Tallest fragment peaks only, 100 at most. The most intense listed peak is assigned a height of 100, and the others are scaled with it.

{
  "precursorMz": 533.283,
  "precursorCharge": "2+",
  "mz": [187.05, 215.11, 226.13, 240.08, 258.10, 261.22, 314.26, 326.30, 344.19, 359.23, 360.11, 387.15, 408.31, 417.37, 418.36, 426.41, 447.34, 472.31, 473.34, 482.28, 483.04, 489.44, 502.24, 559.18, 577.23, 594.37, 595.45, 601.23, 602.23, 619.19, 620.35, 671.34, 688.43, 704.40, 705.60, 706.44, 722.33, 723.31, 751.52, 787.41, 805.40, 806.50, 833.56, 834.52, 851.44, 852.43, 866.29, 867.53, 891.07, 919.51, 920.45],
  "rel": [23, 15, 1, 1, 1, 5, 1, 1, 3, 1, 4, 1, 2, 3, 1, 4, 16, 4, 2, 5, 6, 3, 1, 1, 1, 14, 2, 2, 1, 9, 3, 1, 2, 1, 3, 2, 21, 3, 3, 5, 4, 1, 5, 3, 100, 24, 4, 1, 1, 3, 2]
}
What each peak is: 261.22 = y2, 360.11 = y3, 447.34 = y4, 594.37 = y5, 722.33 = y6, 851.44 = y7, 426.41 = y7++, 483.04 = y8++, 215.11 = b2, 344.19 = b3, 472.31 = b4, 619.19 = b5, 805.40 = b7, 919.51 = b8, 833.56 = y7-H2O, 601.23 = b5-H2O, 787.41 = b7-H2O, 187.05 = a2, 473.34 = b4 iso1, 595.45 = y5 iso1, 620.35 = b5 iso1, 723.31 = y6 iso1, 806.50 = b7 iso1, 852.43 = y7 iso1
Leading candidate: TIEQFSVNK 0.99
Mods: none | Calculated mass: 1064.5502 Da | Bond coverage: 8 of 8 | From protein: Putative ribosomal RNA large subunit methyltransferase YwbD (ywbD, P39587) | Organism: Bacillus subtilis | Measured neutral mass: 1064.551 Da | Order not shown by the fragments: none

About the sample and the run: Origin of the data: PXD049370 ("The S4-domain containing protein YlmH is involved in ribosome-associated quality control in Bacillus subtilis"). Sample source (organism): Bacillus subtilis subsp. subtilis str. 168. The study looks for new ribosome rescue factors in Bacillus subtilis and identifies YlmH as a ribosome-associated quality control factor. Proteomics of anti-FLAG pull-downs (YlmH-FLAG, other tagged proteins and an untagged control) confirmed that YlmH co-purifies with 50S ribosomal subunit proteins. Conditions of this sample: strain: 168; material: cells; medium: LB; extract: anti-FLAG affinity pull-down, in-gel tryptic digest. Digestion enzyme: trypsin. Data were collected on Q Exactive Plus. MS2 resolution: low (0.5 m/z tolerance).